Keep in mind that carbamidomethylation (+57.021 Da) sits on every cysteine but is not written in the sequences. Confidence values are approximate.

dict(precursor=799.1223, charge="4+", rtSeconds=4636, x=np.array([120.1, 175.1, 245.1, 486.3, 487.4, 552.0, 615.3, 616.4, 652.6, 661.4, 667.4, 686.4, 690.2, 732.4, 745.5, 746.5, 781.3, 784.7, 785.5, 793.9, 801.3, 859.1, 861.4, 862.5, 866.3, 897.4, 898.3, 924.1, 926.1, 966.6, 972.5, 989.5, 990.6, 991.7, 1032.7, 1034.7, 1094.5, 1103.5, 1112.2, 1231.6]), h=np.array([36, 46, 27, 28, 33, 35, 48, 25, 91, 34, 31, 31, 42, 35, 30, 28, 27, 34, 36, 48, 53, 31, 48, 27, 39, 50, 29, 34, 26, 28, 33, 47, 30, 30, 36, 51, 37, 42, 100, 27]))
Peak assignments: 661.4 (y5) | 732.4 (y6) | 861.4 (y7) | 989.5 (y8) | 552.0 (y9++) | 1231.6 (y10) | 1034.7 (y17++) | 690.2 (y17+++) | 897.4 (y22+++) | 245.1 (b2) | 859.1 (y14++ or y21+++) | 120.1 (immonium F) | 862.5 (y7 13C) | 990.6 (y8 13C)
Proposed peptide: EDLM[+15.9949]DM[+15.9949]FIVHTIEEVQELQEAHETFK
Match confidence: 90%
Next best: none
Formula: C139H213N33O49S2
Error: -1.0 ppm
Bonds covered: 9 of 25
Taxon: Exaiptasia diaphana
Order not shown by the fragments: E1-D2, L3-M4, D5-V9, H10-Q16, H22-K26

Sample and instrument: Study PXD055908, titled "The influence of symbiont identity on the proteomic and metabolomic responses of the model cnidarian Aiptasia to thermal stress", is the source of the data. Biological source: Exaiptasia diaphana. Sample details: material: host tissue fraction (symbionts removed). The digestion used trypsin. Fragment spectra were generated by HCD and measured on Orbitrap Fusion Lumos. MS2 resolution: low (0.5 m/z tolerance).